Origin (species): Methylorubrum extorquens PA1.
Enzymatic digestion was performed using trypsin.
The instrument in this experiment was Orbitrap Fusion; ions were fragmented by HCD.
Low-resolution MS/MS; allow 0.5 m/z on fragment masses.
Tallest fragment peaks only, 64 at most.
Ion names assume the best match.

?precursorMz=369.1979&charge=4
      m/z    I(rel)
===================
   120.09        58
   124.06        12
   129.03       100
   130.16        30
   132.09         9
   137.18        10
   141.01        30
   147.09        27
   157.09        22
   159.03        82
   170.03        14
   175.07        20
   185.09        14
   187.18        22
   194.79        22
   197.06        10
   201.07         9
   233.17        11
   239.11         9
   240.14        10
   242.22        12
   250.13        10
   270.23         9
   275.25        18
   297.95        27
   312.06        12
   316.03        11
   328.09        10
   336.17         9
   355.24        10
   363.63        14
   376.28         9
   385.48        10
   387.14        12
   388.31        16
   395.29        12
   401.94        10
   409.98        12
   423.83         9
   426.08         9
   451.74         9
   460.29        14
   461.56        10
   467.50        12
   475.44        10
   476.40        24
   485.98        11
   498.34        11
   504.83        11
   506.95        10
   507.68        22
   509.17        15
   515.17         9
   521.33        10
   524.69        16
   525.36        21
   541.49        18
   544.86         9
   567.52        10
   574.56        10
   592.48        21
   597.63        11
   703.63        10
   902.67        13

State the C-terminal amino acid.
That is lysine (K).

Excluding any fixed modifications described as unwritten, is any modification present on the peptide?
No, none.

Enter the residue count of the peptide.
13 amino acid residues.

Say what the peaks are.
y1 +K (147.09), y2 +K (275.25), y3 +L (388.31), y3^2+ (194.79), y8^2+ (451.74), b2 +AG (129.03), b3-18 (240.14), W immonium (159.03)

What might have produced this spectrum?
  AGEWQKAEADLKK (confidence 0.99)

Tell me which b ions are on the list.
b2.

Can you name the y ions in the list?
y1, y2, y3 and y8.